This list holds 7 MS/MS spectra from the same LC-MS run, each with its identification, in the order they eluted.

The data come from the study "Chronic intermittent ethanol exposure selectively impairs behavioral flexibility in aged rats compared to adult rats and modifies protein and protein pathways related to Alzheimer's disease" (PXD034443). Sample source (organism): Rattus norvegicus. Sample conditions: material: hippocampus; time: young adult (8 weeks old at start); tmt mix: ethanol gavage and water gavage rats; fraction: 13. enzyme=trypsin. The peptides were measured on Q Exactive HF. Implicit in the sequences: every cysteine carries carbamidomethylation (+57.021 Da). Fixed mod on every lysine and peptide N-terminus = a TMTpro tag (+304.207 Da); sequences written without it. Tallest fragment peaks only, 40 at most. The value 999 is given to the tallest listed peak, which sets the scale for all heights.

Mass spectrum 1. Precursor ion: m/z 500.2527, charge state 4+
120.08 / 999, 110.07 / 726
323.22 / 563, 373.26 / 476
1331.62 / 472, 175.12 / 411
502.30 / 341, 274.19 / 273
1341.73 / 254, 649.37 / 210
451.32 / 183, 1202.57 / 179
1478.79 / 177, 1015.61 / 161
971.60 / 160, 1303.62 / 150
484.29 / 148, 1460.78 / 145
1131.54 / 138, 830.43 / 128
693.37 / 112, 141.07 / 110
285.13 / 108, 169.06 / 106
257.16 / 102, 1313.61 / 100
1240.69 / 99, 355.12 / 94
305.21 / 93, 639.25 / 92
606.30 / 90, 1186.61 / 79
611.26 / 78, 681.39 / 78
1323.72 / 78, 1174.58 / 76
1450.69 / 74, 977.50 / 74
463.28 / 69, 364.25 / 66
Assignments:
imm. H	110.07
imm. F	120.08
y(1)	175.12
y(2)-NH3	257.16
y(2)	274.19
FH internal	285.13
tag ion	305.21
y(3)	373.26
a(2)	463.28
y(4)-H2O	484.29
y(4)	502.30
y(5)	649.37
b(8)-H2O	1131.54
y(10)	1174.58
b(9)-H2O	1202.57
b(10)-H2O	1331.62
Best candidate: EGADFHTSAEFEVVR, probability 0.90
Species: Rattus norvegicus

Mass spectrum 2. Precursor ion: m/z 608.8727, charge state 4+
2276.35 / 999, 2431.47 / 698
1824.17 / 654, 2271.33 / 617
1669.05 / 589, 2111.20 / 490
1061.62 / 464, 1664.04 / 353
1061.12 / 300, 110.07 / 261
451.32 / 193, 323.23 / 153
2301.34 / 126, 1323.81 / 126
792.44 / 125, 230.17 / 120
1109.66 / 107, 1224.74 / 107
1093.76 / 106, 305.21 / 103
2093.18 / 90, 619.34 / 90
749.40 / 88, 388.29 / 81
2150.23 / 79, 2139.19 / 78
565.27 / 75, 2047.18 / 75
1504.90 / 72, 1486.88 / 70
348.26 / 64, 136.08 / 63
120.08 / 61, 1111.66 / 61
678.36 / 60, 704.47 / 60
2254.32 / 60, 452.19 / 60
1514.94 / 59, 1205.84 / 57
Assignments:
imm. Y	136.08
tag ion	305.21
y(3)	704.47
y(6)	1109.66
b(5)	1111.66
b(6)	1224.74
b(7)	1323.81
b(8)	1486.88
Best candidate: KESGTLVYIEKPR, probability 0.90

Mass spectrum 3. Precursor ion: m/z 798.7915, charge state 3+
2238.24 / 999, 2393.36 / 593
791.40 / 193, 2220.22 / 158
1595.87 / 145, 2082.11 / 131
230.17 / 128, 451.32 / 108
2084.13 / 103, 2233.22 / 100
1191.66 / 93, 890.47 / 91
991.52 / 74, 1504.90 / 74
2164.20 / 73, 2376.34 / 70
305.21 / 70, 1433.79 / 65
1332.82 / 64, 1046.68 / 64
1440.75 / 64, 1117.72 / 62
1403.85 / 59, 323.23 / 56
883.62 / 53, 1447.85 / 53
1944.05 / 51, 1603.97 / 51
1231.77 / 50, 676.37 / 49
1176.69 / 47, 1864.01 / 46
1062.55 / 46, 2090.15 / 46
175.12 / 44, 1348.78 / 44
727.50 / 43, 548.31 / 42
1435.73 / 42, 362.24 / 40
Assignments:
tag ion	305.21
b(1)	362.24
y(1)	451.32
b(2)	548.31
b(3)	676.37
b(4)	791.40
y(2)	883.62
b(5)	890.47
b(6)	991.52
y(3)	1046.68
b(7)	1062.55
y(4)	1117.72
y(5)	1231.77
y(6)	1332.82
y(7)	1403.85
y(8)	1504.90
y(9)	1603.97
b(12)	1944.05
Best candidate: GWQDVTATNAYKK, probability 0.99
Species: Rattus norvegicus

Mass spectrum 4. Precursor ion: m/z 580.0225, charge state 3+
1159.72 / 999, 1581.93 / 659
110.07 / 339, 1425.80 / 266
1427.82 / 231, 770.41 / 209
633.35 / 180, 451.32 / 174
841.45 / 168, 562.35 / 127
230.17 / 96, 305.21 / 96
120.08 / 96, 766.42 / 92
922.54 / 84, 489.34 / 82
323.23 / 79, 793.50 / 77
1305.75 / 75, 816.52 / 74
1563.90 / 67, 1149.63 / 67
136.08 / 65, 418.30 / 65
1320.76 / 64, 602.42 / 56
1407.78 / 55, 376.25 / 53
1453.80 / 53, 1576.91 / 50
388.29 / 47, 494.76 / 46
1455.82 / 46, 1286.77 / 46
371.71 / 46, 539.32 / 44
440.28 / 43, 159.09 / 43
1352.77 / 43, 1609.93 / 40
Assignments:
imm. W	159.09
tag ion	305.21
b(1)	418.30
y(1)	451.32
b(2)	489.34
b(3)	602.42
y(3)	793.50
b(5)	816.52
y(4)	922.54
y(8)	1320.76
Best candidate: LAIVDEWRK, probability 0.90
Species: Rattus norvegicus

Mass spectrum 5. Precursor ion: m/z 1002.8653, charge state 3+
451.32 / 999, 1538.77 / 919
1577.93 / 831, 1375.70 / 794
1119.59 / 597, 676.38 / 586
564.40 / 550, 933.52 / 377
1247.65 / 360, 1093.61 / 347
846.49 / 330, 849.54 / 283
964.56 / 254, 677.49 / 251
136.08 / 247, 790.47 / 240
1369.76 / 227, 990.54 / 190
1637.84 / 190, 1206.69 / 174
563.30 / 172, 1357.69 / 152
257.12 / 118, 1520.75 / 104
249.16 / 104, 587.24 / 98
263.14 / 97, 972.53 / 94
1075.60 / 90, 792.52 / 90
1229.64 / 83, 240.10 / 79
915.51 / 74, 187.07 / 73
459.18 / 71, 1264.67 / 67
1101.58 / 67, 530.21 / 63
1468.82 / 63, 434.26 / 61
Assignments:
imm. Y	136.08
GE internal	187.07
QQ internal	257.12
b(1)	434.26
y(1)	451.32
b(2)	563.30
y(2)	564.40
b(3)	676.38
y(3)	677.49
y(4)	792.52
b(5)	846.49
y(5)	849.54
b(6)-H2O	915.51
b(6)	933.52
y(6)	964.56
b(7)-H2O	972.53
b(7)	990.54
y(7)-H2O	1075.60
y(7)	1093.61
b(8)-H2O	1101.58
b(8)	1119.59
y(8)	1206.69
b(9)-H2O	1229.64
b(9)	1247.65
b(10)-H2O	1357.69
y(9)	1369.76
b(10)	1375.70
y(10)	1468.82
b(11)-H2O	1520.75
b(11)	1538.77
b(12)	1637.84
Best candidate: EEIIGSGEQQYVYIEDGDLIK, probability 0.99
Species: Rattus norvegicus

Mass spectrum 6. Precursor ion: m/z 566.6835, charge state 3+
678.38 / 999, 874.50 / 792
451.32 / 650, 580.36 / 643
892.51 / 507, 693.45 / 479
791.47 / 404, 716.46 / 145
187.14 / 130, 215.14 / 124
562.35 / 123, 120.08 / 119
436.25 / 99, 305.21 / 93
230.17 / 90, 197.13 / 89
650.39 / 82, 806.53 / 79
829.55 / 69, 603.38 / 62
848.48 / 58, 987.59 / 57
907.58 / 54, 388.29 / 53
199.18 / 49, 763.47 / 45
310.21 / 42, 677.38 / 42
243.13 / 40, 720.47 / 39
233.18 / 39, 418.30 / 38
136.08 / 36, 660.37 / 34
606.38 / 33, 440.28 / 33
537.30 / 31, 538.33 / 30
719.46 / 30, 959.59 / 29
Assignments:
IT-CO internal	187.14
IT-H2O internal	197.13
IT internal	215.14
EL internal	243.13
tag ion	305.21
b(1)	436.25
y(1)	451.32
a(2)	537.30
y(2)-H2O	562.35
y(2)	580.36
a(3)	650.39
b(3)-H2O	660.37
b(3)	678.38
y(3)	693.45
a(4)	763.47
b(4)	791.47
y(4)	806.53
b(5)-H2O	874.50
b(5)	892.51
y(5)	907.58
b(6)-H2O	987.59
Best candidate: MELITILEK, probability 0.99
Species: Rattus norvegicus

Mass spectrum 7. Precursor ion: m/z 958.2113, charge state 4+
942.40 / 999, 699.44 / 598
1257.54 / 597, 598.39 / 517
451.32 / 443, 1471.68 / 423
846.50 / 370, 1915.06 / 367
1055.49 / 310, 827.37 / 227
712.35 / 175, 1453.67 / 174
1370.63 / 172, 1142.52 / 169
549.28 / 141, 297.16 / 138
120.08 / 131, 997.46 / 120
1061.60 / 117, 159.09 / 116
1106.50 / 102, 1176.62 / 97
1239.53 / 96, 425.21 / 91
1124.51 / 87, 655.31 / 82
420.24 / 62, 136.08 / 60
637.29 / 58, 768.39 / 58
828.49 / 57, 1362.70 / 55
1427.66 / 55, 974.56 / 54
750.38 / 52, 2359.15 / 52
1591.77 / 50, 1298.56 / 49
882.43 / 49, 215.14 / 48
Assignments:
imm. F	120.08
imm. Y	136.08
imm. W	159.09
LT internal	215.14
PAQ internal	297.16
b(1)	420.24
PAQQ internal	425.21
y(1)	451.32
b(2)	549.28
y(2)	598.39
PAQQET internal	655.31
y(3)	699.44
b(3)	712.35
b(4)	827.37
y(4)-H2O	828.49
y(4)	846.50
b(5)	942.40
y(5)	974.56
b(6)	1055.49
y(6)	1061.60
b(7)-H2O	1124.51
b(7)	1142.52
y(7)	1176.62
b(8)-H2O	1239.53
b(8)	1257.54
y(8)	1362.70
b(9)	1370.63
b(10)-H2O	1453.67
b(10)	1471.68
y(10)	1591.77
y(17)	2359.15
Best candidate: DEYDDLSDLTPAQQETLNDWDSQFTFK, probability 0.99
Species: Rattus norvegicus